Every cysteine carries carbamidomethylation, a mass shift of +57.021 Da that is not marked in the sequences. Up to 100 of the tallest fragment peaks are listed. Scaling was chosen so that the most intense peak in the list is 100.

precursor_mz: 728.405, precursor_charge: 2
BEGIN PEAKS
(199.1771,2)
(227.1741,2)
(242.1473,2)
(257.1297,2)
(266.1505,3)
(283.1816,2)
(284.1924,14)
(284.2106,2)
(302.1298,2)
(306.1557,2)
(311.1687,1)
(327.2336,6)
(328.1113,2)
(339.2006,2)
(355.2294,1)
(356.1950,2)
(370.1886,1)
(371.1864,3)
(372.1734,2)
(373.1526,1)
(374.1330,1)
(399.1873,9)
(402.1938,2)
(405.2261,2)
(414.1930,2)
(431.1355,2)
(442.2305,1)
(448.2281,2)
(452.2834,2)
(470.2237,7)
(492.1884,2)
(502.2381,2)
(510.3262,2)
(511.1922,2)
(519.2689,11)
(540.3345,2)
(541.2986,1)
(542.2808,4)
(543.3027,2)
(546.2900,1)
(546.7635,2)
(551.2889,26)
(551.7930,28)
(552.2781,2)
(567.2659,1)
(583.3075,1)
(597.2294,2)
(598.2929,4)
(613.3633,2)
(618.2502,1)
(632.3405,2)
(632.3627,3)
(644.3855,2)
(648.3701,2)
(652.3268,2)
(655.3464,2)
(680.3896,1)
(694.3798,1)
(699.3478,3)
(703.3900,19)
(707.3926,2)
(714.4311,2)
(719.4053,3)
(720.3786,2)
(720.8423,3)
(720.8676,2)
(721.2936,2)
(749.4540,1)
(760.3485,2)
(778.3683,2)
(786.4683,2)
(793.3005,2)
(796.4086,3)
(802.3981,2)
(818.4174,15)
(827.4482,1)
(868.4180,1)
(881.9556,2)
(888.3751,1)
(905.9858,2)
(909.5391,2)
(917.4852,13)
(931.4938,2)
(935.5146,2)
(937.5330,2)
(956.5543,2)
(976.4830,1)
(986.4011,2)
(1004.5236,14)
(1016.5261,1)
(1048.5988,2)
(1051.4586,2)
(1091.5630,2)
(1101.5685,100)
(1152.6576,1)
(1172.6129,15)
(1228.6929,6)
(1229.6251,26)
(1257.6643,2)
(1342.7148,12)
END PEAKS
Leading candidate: ILGAPSVDALNVMR (high, 99%)
Mods: none | Elemental formula: C63H110N18O19S | Precursor neutral mass: 1454.795 Da
Ions assigned: {"1101.5685": "y10", "551.7930": "y10(2+) iso1", "1229.6251": "y12", "551.2889": "y10(2+)", "703.3900": "y6", "1172.6129": "y11", "818.4174": "y7", "1004.5236": "y9", "284.1924": "b3", "917.4852": "y8", "1342.7148": "y13", "519.2689": "y4", "399.1873": "PSVD internal", "470.2237": "PSVDA internal", "542.2808": "y10-H2O(2+)", "719.4053": "parent-H2O(2+)", "632.3627": "y5", "339.2006": "LGAP internal", "242.1473": "LGA internal", "502.2381": "y4-NH3", "452.2834": "b5", "227.1741": "b2", "405.2261": "y3", "937.5330": "b10", "199.1771": "a2", "909.5391": "a10", "306.1557": "y2", "355.2294": "b4", "583.3075": "PSVDAL internal"}

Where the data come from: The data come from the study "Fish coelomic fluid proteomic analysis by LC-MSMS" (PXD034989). The enzyme used for digestion was trypsin. Acquisition was done on timsTOF Pro.